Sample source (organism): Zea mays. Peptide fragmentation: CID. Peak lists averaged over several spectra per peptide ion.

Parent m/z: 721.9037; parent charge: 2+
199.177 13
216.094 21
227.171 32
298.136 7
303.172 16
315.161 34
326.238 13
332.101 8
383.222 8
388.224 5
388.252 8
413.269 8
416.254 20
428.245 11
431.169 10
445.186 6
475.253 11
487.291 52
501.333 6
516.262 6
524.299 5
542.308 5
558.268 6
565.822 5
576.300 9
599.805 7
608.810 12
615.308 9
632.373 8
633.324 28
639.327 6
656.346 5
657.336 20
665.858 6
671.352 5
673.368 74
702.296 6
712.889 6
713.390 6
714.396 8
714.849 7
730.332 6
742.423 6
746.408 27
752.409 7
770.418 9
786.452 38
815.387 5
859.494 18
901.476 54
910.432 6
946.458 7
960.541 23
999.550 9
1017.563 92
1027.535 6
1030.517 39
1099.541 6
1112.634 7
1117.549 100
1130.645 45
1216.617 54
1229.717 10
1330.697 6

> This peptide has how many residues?
13 residues.

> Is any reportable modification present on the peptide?
No, there is none to report.

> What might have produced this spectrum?
LLVSEDLWALGAR
P(correct): 99%
Next best: none

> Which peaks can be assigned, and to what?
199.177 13 a2
216.094 21 ?
227.171 32 b2
298.136 7 ?
303.172 16 y3
315.161 34 ?
326.238 13 b3
332.101 8 SED internal
383.222 8 ?
388.224 5 ?
388.252 8 ?
413.269 8 b4
416.254 20 y4
428.245 11 ?
431.169 10 VSED internal
445.186 6 SEDL internal
475.253 11 ?
487.291 52 y5
501.333 6 ?
516.262 6 ?
524.299 5 b5-H2O
542.308 5 b5
558.268 6 ?
565.822 5 ?
576.300 9 ?
599.805 7 y11-H2O++
608.810 12 y11++
615.308 9 ?
632.373 8 ?
633.324 28 ?
639.327 6 b6-H2O
656.346 5 y6-NH3
657.336 20 b6
665.858 6 ?
671.352 5 ?
673.368 74 y6
702.296 6 ?
712.889 6 p-H2O++
713.390 6 p-H2O++ iso1
714.396 8 ?
714.849 7 ?
730.332 6 ?
742.423 6 a7
746.408 27 ?
752.409 7 b7-H2O
770.418 9 b7
786.452 38 y7
815.387 5 ?
859.494 18 ?
901.476 54 y8
910.432 6 ?
946.458 7 ?
960.541 23 ?
999.550 9 ?
1017.563 92 ?
1027.535 6 b9
1030.517 39 y9
1099.541 6 y10-H2O
1112.634 7 ?
1117.549 100 y10
1130.645 45 ?
1216.617 54 y11
1229.717 10 ?
1330.697 6 ?

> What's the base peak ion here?
The m/z 1117.549 peak is y10, meaning the last 10 residues (SEDLWALGAR), charge 1+.

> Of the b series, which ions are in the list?
b2, b3, b4, b5, b6, b7 and b9.

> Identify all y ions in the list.
y3, y4, y5, y6, y7, y8, y9, y10 and y11.

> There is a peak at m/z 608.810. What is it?
That's y11++ at m/z 608.810, in other words the last 11 residues (VSEDLWALGAR), charge 2+.